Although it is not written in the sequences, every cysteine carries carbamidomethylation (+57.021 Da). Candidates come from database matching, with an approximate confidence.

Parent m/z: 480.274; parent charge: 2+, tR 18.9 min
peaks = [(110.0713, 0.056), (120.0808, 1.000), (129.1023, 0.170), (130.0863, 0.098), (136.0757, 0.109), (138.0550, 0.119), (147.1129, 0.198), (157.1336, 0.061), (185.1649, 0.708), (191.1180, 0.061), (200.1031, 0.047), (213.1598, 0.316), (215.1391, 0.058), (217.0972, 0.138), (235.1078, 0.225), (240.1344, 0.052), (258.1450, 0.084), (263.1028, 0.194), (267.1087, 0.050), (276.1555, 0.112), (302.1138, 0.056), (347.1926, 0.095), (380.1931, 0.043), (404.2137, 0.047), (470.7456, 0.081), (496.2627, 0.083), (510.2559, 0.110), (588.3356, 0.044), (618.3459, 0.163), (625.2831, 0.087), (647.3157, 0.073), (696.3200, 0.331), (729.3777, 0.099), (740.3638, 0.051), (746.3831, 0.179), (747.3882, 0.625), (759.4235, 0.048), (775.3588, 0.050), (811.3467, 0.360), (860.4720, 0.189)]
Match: VLETLQEK
Estimated probability: 99%
Mods: none | Chemical formula: C42H74N10O15 | Explained intensity: 42% | Backbone bonds with an ion: 6 of 7 | From protein: Glutamate--cysteine ligase catalytic subunit (GCLC, P48506) | Species: Homo sapiens | Order not fixed by the main ion series: T4-L5
Fragment matches: 147.11 [y1 +K]; 276.16 [y2 +E]; 404.21 [y3 +Q]; 618.35 [y5 +TL]; 747.39 [y6 +E]; 860.47 [y7 +L]; 213.16 [b2 +VL]; 129.10 [y1-18]; 130.09 [y1-17]; 258.15 [y2-18]; 729.38 [y6-18]; 185.16 [a2]
Probably mixed in: FDADYAEK/2 at m/z 479.71, with 263.10 [b2]; 347.19 [y3]; 510.26 [y4]; 625.28 [y5]; 696.32 [y6]; 811.35 [y7]

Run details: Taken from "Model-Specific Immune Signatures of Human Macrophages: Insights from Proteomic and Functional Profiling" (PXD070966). organism=Homo sapiens. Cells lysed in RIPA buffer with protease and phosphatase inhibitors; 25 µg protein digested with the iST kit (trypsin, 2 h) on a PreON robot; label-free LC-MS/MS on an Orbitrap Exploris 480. Experimental condition: material: PBMC-derived macrophages; treatment: IFN-gamma; dose: 10 ng/mL; time: 48 h; medium: RPMI-1640 with 5% human serum and M-CSF. The peptides come from proteins digested with trypsin. How were the spectra acquired? On Orbitrap Exploris 480, using HCD.